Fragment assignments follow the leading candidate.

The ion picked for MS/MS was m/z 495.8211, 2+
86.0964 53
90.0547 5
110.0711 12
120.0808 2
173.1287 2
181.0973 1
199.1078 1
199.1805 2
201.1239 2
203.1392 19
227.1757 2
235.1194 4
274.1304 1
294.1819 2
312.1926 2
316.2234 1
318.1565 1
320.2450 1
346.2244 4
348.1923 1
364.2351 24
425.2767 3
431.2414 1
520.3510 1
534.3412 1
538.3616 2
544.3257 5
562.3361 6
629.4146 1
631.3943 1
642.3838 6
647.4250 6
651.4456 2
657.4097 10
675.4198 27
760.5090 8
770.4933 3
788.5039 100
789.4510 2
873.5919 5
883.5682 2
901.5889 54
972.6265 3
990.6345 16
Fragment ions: 86.0964 (Imm-L/I), 90.0547 (y(1)), 110.0711 (Imm-H), 181.0973 (internal PT-H2O), 199.1078 (internal PT), 199.1805 (a(2)), 203.1392 (y(2)), 227.1757 (b(2)), 235.1194 (internal HP), 294.1819 (internal PTI-H2O), 312.1926 (internal PTI), 316.2234 (y(3)), 346.2244 (b(3)-H2O), 364.2351 (b(3)), 425.2767 (internal PTII), 534.3412 (a(5)), 538.3616 (internal PTIIL), 544.3257 (b(5)-H2O), 562.3361 (b(5)), 647.4250 (a(6)), 657.4097 (b(6)-H2O), 675.4198 (b(6)), 760.5090 (a(7)), 770.4933 (b(7)-H2O), 788.5039 (b(7)), 873.5919 (a(8)), 901.5889 (b(8)), 990.6345 (p)
Top candidate: LLHPTIILA
Probability correct: 99%
Alternatives: nothing close
Modifications: none; Chemical formula: C48H83N11O11; Calculated monoisotopic mass: 989.6274 Da; Precursor mass error: +0.3 ppm; Share of listed intensity explained: 93%; Bonds covered: 6 of 8; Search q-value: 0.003; Taxon: Homo sapiens; Measured neutral mass: 989.628 Da

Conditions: Biological source: Homo sapiens. Experimental condition: run type: fraction series; strain: SK-N-MC expressing HLA-A*02:01; material: cells; health: Ewing sarcoma; treatment: untreated; extract: HLA class I peptides (bb7.2 immunoprecipitation); fraction: 8. Protease: none. Mass spectrometer used: Orbitrap Fusion.